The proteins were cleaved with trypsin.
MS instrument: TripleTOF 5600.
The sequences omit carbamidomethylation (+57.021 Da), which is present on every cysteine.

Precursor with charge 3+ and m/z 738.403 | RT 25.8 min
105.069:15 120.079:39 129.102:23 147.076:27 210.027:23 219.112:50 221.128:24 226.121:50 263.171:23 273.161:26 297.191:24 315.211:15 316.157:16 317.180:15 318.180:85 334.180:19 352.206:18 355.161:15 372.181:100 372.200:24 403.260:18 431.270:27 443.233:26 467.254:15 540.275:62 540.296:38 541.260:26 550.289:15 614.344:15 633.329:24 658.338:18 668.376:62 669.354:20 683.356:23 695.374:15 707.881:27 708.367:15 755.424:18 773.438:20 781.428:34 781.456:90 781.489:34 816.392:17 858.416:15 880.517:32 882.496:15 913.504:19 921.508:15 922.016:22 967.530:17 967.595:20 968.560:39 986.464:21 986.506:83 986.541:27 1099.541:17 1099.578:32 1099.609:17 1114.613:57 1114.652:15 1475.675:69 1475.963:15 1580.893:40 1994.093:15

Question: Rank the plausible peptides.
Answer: FAVLSDPQGAIFSVLKPAPQQ (confidence 0.99)

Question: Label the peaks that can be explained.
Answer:
- 120.079: immonium F
- 147.076: y1
- 219.112: b2
- 297.191: int(KPA)
- 318.180: b3
- 355.161: y3-17
- 372.181: y3
- 431.270: b4
- 443.233: y4
- 540.275: y5
- 633.329: b6
- 668.376: y6
- 781.456: y7
- 880.517: y8
- 921.508: b18(2+)
- 922.016: b18(2+) 13C
- 986.506: b10
- 1099.578: b11
- 1114.613: y10
- 1580.893: y15

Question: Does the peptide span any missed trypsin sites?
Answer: No site was missed.

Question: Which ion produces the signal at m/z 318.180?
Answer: mz=318.180; ion=b3; description=the first 3 residues (FAV), charge 1+

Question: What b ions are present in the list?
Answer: b2, b3, b4, b6, b10, b11 and b18.